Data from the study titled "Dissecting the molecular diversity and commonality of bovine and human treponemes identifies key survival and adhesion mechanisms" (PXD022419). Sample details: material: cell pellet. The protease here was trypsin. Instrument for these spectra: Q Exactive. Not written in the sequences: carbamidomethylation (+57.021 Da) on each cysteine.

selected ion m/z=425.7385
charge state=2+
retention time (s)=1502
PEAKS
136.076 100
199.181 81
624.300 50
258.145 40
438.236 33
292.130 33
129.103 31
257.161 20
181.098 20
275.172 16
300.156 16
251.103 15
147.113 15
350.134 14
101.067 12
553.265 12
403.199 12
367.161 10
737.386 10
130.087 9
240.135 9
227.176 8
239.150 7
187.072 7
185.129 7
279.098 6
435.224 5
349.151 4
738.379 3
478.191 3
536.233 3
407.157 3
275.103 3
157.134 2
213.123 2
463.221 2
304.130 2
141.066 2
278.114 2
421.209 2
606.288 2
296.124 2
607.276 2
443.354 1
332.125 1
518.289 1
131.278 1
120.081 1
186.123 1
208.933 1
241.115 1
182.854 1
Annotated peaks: 147.11 = y1 +K; 275.17 = y2 +Q; 438.24 = y3 +Y; 553.27 = y4 +D; 624.30 = y5 +A; 737.39 = y6 +I; 227.18 = b2 +II; 129.10 = y1-H2O; 130.09 = y1-NH3; 257.16 = y2-H2O; 258.15 = y2-NH3; 421.21 = y3-NH3; 536.23 = y4-NH3; 606.29 = y5-H2O; 607.28 = y5-NH3; 199.18 = a2; 157.13 = int. IA-CO; 185.13 = int. IA; 187.07 = int. AD; 251.10 = int. DY-CO; 279.10 = int. DY; 292.13 = int. YQ; 300.16 = int. IAD; 350.13 = int. ADY; 407.16 = int. DYQ; 463.22 = int. IADY; 478.19 = int. ADYQ; 136.08 = Imm-Y
Peptide call: IIADYQK 0.99
Modified residues: none; Calculated mass: 849.4596 Da; Explained intensity: 84%; Bonds covered: 6 of 6; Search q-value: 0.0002; Neutral mass: 849.462 Da; Order taken from the database: none